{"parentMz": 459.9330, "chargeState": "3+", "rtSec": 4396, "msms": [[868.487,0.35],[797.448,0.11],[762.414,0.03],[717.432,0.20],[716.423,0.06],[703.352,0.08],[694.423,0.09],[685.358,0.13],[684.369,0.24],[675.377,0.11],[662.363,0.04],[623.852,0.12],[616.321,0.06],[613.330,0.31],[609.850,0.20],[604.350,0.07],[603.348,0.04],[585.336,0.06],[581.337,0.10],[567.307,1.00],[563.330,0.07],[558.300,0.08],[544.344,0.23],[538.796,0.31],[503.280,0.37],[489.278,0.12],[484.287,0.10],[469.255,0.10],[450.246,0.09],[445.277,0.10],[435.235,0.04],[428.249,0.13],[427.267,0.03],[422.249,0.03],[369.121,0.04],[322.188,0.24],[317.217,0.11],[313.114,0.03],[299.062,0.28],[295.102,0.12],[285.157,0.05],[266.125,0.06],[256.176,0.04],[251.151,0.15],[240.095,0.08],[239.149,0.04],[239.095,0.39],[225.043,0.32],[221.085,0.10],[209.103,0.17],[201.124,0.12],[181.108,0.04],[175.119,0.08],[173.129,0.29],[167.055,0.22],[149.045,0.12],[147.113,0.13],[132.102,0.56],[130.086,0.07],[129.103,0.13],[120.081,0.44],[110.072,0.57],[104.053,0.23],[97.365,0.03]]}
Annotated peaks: y(1)+ (132.102), y(6)+ (581.337), y(7)+ (694.423), b(2)+ (256.176), b(4)+ (484.287), b(5)+ (613.330), b(6)+ (684.369), b(7)+ (797.448), b(8)+ (868.487), b(9)++ (503.280), b(10)++ (538.796), b(11)++ (567.307), b(12)++ (623.852), b(2)-NH3+ (239.149), b(2)-NH3++ (120.081), b(11)-H2O++ (558.300), a(5)+ (585.336), int(AH-CO) (181.108), int(AH) (209.103), int(HAG) (266.125), Imm-H (110.072)
Assignment: VRIDEALAHAGLI
ID confidence: 99%
Other possibilities: none
Formula: C61H104N18O18
Theoretical neutral mass: 1376.7776 Da
Precursor error: -0.3 ppm
Matched intensity: 49%
From protein: 4-hydroxy-tetrahydrodipicolinate synthase (dapA, A1AZX2)
Position in protein: 279-291
Measured neutral mass: 1376.777 Da
Probable co-eluting peptide: IHAFFSMVQGIK [z=3] - y(1)+ (147.113), b(2)+ (251.151), y(3)+ (317.217), b(3)+ (322.188), y(4)+ (445.277), b(4)+ (469.255), y(5)+ (544.344), b(5)+ (616.321), b(6)+ (703.352), y(7)+ (762.414)

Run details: Material from Paracoccus denitrificans SD1 was analysed. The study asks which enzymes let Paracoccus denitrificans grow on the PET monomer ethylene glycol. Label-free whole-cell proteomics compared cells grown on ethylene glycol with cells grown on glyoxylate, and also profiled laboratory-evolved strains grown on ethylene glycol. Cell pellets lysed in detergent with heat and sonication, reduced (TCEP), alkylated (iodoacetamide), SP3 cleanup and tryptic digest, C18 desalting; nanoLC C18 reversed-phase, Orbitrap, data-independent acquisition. Experimental condition: material: cells. Proteolytic enzyme: trypsin. The instrument in this experiment was Orbitrap Exploris 480; ions were fragmented by HCD.